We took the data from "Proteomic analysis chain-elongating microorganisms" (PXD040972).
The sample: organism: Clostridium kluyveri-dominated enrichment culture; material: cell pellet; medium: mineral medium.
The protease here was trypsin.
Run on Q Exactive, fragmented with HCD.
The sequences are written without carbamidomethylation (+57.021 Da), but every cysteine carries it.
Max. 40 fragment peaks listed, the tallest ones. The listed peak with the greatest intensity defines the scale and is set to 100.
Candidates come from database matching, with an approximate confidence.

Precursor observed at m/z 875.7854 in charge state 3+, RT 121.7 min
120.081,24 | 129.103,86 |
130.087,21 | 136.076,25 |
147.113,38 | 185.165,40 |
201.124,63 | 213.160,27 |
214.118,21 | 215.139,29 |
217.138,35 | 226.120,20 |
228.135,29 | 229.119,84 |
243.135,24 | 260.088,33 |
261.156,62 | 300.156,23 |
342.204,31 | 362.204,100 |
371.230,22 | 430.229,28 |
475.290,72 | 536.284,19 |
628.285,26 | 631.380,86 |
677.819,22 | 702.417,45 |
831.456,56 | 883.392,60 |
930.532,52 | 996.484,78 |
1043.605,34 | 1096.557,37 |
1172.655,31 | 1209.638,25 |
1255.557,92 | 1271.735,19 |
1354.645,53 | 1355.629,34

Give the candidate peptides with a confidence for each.
* DLGIHSEMISDGVVELVEAGVITNK - 99%

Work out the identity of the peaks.
- y1 +K, 147.113
- y2 +N, 261.156
- y3 +T, 362.204
- y4 +I, 475.290
- y6 +GV, 631.380
- y7 +A, 702.417
- y8 +E, 831.456
- y9 +V, 930.532
- y10 +L, 1043.605
- y11 +E, 1172.655
- y12 +V, 1271.735
- b2 +DL, 229.119
- b5 +GIH, 536.284
- b8 +SEM, 883.392
- b9 +I, 996.484
- b12 +SDG, 1255.557
- b12++, 628.285
- b13 +V, 1354.645
- b13++, 677.819
- y1-H2O, 129.103
- y1-NH3, 130.087
- a2, 201.124
- internal LV-CO, 185.165
- internal LV, 213.160
- internal IT, 215.139
- internal AGV, 228.135
- internal EL, 243.135
- internal SDG, 260.088
- internal VEA, 300.156
- internal VEL, 342.204
- internal GVIT, 371.230